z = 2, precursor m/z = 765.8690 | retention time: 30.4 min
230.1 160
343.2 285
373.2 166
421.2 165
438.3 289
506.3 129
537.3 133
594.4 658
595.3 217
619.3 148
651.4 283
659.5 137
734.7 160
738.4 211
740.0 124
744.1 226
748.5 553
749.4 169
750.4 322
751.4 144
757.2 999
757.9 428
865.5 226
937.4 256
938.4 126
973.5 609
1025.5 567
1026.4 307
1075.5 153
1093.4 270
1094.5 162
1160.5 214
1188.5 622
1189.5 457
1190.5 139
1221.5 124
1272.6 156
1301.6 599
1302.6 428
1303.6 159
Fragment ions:
mz,ion
230.1,b2
343.2,b3
421.2,y3-NH3
438.3,y3
506.3,b4
537.3,y4
594.4,y5
595.3,y5+i
651.4,y11²⁺
750.4,y7
751.4,y7+i
757.2,precursor-H2O²⁺
865.5,y8
937.4,b8
938.4,b8+i
1025.5,y9
1026.4,y9+i
1075.5,b10-H2O
1093.4,b10
1094.5,b10+i
1188.5,y10
1189.5,y10+i
1221.5,b11
1301.6,y11
1302.6,y11+i
Best match: TQLYC[Carbamidomethyl]DGVGVQYK
ID confidence: 99%
Mods: carbamidomethylation on C5
Mass error: +3.3 ppm
Explained intensity: 69%
Backbone bonds with an ion: 9 of 12
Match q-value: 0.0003
Peptide ends: one end was not made by the enzyme
Order not fixed by the main ion series: T1-Q2, G7-V8, Y12-K13

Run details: Synthetic tryptic peptide pools, 1 h LC gradient, Orbitrap Fusion Lumos, DDA with HCD, ion trap CID, ETD fragmentation methods. Sample details: run type: standard; material: synthetic tryptic peptide pool. The data were collected using CID fragmentation. Low-resolution MS/MS; allow 0.5 m/z on fragment masses. Sample: chemically synthesised peptides.